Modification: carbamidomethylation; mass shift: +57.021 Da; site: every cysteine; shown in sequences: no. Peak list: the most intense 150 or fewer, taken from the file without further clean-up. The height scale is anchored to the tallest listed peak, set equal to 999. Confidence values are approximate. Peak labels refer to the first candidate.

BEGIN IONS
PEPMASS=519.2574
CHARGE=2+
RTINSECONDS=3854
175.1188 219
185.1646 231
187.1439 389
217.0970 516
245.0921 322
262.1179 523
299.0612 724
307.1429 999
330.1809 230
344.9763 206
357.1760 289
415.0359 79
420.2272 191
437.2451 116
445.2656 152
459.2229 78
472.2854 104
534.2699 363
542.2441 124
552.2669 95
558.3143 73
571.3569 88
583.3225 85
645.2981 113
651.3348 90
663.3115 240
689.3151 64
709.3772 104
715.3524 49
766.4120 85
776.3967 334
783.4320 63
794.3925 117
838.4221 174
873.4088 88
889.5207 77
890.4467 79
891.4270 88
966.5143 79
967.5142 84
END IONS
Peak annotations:
| m/z | ion |
|---|---|
| 245.0921 | b2-NH3+ |
| 262.1179 | b2+ |
| 307.1429 | y2+ |
| 357.1760 | int. NLE |
| 420.2272 | y3+ |
| 534.2699 | y4+ |
| 645.2981 | y5-H2O+ |
| 663.3115 | y5+ |
| 776.3967 | y6+ |
| 890.4467 | y7+ |
Rank 1: FNLENICK [99%]
Modified residues: only the fixed ones | Molecular formula: C45H72N12O14S | Calculated mass: 1036.5012 Da | Cleavages seen: 6 of 7 | Precursor neutral mass: 1036.500 Da | Order not shown by the fragments: C7-K8

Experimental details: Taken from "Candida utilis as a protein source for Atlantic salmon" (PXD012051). Origin (species): Salmo salar. Conditions of this sample: material: blood plasma. The protease used was trypsin. For these measurements the instrument was Q Exactive.